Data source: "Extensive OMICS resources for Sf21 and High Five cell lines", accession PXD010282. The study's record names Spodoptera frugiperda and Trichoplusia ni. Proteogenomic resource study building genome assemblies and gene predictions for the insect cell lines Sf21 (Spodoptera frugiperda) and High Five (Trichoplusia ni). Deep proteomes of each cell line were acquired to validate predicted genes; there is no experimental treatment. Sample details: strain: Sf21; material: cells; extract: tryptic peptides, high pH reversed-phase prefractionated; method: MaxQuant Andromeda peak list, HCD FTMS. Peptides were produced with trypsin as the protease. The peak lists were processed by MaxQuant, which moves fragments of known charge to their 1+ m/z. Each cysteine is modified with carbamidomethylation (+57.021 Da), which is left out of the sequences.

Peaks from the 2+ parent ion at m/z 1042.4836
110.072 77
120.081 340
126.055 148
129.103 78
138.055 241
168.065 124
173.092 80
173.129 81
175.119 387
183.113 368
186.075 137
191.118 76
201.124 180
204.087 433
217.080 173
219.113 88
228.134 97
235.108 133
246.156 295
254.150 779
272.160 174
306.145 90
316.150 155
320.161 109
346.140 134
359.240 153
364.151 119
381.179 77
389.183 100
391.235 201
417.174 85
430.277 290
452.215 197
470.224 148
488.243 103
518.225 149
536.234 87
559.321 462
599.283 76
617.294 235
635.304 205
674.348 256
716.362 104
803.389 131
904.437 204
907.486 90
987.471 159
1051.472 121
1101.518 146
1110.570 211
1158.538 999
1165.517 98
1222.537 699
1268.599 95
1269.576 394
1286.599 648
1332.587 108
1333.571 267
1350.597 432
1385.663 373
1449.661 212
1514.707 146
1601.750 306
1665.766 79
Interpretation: VTAFSEVQGNM(+15.99)TEDEALAR
Probability: 99%
Theoretical neutral mass: 2082.9528 Da; Precursor mass error: -0.1 ppm; Share of listed intensity explained: 76%; Protein's organism: Spodoptera frugiperda; Measured neutral mass: 2082.953 Da; Residues the ladder does not order: V1-T2, F4-E6
Interpreted peaks:
m/z 120.081: imm(F)
m/z 173.092: TA internal
m/z 173.129: a2
m/z 175.119: y1
m/z 183.113: b2-H2O
m/z 191.118: AF-CO internal
m/z 201.124: b2
m/z 217.080: SE internal
m/z 219.113: AF internal
m/z 228.134: VQ internal
m/z 235.108: FS internal
m/z 246.156: y2
m/z 254.150: b3-H2O
m/z 272.160: b3
m/z 306.145: AFS internal
m/z 316.150: SEV internal
m/z 320.161: TAF internal
m/z 346.140: FSE-H2O internal
m/z 359.240: y3
m/z 364.151: FSE internal
m/z 430.277: y4
m/z 559.321: y5
m/z 617.294: b6-H2O
m/z 635.304: b6
m/z 674.348: y6
m/z 716.362: b7-H2O
m/z 803.389: y7
m/z 904.437: y8
m/z 987.471: y9-CH4SO
m/z 1051.472: y9
m/z 1101.518: y10-CH4SO
m/z 1158.538: y11-CH4SO
m/z 1165.517: y10
m/z 1222.537: y11
m/z 1286.599: y12-CH4SO
m/z 1332.587: y12-H2O
m/z 1333.571: y12-NH3
m/z 1350.597: y12
m/z 1385.663: y13-CH4SO
m/z 1449.661: y13
m/z 1514.707: y14-CH4SO
m/z 1601.750: y15-CH4SO